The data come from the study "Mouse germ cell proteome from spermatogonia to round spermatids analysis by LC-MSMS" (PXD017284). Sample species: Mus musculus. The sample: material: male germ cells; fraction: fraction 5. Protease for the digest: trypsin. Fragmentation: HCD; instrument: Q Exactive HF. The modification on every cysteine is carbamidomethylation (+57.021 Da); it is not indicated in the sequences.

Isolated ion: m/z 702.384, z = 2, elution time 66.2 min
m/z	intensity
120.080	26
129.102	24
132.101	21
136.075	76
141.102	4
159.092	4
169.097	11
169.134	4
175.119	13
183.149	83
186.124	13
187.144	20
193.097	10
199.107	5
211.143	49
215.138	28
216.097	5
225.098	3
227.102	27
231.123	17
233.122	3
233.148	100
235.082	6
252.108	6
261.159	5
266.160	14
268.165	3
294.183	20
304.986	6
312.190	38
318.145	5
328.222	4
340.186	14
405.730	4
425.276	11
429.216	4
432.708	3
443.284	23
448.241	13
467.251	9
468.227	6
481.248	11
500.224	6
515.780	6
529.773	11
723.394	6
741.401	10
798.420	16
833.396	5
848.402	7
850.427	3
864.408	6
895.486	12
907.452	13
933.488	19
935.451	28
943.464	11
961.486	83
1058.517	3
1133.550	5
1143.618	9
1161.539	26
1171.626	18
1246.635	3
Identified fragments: [(132.101, "y1"), (233.148, "y2"), (443.284, "y4"), (266.160, "b2"), (481.248, "b4"), (741.401, "b6"), (798.420, "b7"), (961.486, "b8"), (529.773, "b9++"), (1171.626, "b10"), (215.138, "y2-H2O"), (328.222, "y3-H2O"), (425.276, "y4-H2O"), (723.394, "b6-H2O"), (933.488, "a8"), (1143.618, "a10"), (183.149, "internal PI-CO"), (211.143, "internal PI"), (216.097, "internal SQ"), (225.098, "internal HS"), (261.159, "internal FI"), (312.190, "internal PIT"), (318.145, "internal GYP"), (500.224, "internal HSQF"), (120.080, "F immonium"), (136.075, "Y immonium")]
Candidate sequences:
1) KHSQFIGYPITL: 0.99
PTMs: none | Bond coverage: 8 of 11